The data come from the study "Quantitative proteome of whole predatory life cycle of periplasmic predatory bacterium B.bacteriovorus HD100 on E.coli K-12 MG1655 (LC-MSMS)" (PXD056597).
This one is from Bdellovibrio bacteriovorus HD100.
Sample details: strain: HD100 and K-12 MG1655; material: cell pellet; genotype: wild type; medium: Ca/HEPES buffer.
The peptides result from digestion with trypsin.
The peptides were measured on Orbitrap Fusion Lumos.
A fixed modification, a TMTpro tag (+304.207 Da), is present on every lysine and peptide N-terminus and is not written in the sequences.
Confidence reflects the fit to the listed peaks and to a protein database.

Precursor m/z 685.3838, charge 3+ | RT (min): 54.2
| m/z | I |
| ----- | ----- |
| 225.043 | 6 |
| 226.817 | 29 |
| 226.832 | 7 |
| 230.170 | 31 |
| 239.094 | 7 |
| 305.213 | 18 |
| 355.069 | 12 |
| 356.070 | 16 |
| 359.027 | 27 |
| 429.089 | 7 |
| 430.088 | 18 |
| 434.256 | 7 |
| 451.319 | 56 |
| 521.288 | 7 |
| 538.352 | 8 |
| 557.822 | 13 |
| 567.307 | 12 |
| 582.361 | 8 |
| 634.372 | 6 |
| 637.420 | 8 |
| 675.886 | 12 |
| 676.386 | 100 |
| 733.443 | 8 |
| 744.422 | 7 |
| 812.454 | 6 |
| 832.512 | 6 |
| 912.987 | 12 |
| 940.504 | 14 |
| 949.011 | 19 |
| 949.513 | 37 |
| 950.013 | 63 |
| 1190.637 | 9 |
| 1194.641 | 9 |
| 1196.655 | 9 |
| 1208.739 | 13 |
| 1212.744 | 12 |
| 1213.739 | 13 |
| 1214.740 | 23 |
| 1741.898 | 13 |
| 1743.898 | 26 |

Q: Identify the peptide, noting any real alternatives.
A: FDKDQTEMK
Estimated confidence: firm, 99%

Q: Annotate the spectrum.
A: 305.213 = whole tag, 451.319 = y1, 557.822 = b4(2+), 567.307 = b2, 582.361 = y2, 744.422 = y7(2+), 812.454 = y4, 940.504 = y5